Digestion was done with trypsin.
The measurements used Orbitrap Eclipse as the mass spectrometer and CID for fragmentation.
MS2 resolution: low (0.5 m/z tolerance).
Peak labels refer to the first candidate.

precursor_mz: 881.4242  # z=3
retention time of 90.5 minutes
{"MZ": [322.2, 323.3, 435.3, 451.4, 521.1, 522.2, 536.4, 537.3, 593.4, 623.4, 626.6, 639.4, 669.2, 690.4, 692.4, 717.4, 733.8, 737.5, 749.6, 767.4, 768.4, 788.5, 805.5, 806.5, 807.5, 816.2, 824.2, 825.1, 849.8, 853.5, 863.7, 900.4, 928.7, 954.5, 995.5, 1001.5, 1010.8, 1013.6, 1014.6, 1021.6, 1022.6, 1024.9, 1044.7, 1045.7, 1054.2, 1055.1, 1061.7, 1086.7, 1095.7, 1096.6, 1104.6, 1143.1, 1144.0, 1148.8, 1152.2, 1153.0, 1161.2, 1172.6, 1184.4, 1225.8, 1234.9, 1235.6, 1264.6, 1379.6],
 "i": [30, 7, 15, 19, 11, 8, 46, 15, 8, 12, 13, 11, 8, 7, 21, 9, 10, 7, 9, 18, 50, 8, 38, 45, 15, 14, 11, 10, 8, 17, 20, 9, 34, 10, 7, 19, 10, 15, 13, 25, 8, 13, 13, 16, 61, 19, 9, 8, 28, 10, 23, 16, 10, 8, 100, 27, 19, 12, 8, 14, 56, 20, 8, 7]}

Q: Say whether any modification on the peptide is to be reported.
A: Yes, the peptide has a TMTpro tag on the N-terminus and trioxidation on C14.

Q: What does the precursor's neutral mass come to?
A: 2641.251 Da, where the mass equals 3 times (m/z − 1.00728).

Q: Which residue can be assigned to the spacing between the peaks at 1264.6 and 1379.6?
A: Between the peaks lies a gap of 115.0, matching aspartate (D), for which the residue mass is 115.0.

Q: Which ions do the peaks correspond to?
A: y(2)+ (322.2), y(3)+ (435.3), y(4)+ (536.4), y(6)+ (749.6), y(7)+ (900.4), y(8)+ (1013.6), b(3)+ (593.4), b(4)+ (692.4), b(5)+ (805.5), b(7)+ (1021.6), b(9)+ (1264.6), b(10)+ (1379.6), b(11)++ (733.8), b(16)++ (1054.2), b(17)++ (1104.6), b(18)++ (1161.2), b(19)++ (1234.9), y(10)-H2O++ (623.4), b(5)-NH3+ (788.5), b(12)-H2O++ (806.5), b(17)-H2O++ (1095.7), b(18)-H2O++ (1152.2), b(19)-H2O++ (1225.8), y(4)+ M+1 (537.3), b(7)+ M+1 (1022.6)

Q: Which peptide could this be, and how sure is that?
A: (tmtpro)-SSNVLSEDQDSYLC(triox)NVTLFR
Assignment confidence: fairly high
Alternatives: none

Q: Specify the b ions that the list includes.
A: b3, b4, b5, b7, b9, b10, b11, b16, b17, b18 and b19.

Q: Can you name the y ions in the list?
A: y2, y3, y4, y6, y7 and y8.

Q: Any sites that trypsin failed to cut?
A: Missed cleavages: none.